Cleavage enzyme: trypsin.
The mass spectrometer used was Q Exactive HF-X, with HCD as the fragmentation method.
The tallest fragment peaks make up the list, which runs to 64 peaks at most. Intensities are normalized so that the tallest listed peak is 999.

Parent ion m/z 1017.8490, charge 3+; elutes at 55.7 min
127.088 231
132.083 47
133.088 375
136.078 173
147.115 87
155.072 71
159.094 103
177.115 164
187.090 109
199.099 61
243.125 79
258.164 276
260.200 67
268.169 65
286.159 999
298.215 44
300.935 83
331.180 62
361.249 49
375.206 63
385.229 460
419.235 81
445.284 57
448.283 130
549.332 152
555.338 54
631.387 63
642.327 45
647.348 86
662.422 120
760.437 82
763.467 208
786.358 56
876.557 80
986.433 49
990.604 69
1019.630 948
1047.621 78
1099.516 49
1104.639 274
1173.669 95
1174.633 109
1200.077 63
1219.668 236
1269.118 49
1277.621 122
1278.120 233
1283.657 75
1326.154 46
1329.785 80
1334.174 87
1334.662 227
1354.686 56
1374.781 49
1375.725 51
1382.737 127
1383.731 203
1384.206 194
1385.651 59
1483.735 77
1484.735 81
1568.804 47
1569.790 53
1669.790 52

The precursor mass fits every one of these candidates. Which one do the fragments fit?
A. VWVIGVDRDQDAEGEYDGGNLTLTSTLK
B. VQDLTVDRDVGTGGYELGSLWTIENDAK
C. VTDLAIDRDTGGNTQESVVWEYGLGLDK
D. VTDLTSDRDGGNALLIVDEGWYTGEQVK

Choose A, VWVIGVDRDQDAEGEYDGGNLTLTSTLK. Matched b and y ions: 21 for A, 1 for B, 1 for C and 2 for D.

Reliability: 99%
Peaks accounted for:
Y immonium	136.078
y1	147.115
W immonium	159.094
a2	258.164
y2	260.200
b2	286.159
y3	361.249
b3	385.229
y4	448.283
y5	549.332
b5	555.338
b11 2+	642.327
y6	662.422
y7	763.467
y8	876.557
y9	990.604
y10	1047.621
y11	1104.639
y12	1219.668
y24 2+	1277.621
y24 2+ 13C	1278.120
b11	1283.657
b12	1354.686
y13	1382.737
y13 13C	1383.731
b13	1483.735
b13 13C	1484.735
y15	1568.804
b15	1669.790